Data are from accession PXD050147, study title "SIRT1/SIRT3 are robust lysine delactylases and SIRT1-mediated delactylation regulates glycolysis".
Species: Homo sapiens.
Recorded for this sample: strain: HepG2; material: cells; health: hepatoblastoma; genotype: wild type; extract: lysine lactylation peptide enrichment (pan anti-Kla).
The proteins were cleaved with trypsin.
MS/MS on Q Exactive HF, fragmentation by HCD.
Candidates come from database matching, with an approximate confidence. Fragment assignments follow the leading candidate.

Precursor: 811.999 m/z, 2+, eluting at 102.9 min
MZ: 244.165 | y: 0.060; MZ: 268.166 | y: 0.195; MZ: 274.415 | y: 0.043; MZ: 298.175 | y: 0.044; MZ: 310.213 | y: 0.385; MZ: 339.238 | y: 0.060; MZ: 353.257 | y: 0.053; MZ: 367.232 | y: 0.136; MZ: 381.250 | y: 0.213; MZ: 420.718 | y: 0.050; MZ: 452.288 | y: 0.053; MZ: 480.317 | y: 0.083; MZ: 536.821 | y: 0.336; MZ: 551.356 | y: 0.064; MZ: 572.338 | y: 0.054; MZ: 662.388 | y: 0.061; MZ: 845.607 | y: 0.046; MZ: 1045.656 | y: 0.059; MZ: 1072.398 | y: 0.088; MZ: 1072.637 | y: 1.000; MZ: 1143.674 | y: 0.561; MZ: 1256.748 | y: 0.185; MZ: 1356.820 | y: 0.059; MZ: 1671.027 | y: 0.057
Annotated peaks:
| m/z | ion |
|---|---|
| 662.388 | y6 |
| 1072.637 | y9 |
| 536.821 | y9²⁺ |
| 1143.674 | y10 |
| 572.338 | y10²⁺ |
| 1256.748 | y11 |
| 268.166 | b3 |
| 367.232 | b4 |
| 480.317 | b5 |
| 551.356 | b6 |
| 339.238 | a4 |
| 298.175 | int(PK[+72.0211]) |
| 310.213 | int(PVI) |
| 381.250 | int(APVI) |
Peptide: VAPVIAPK[+72.0211]ITSVISR
Probability correct: 40%
Next best: none of these (confidence 60%)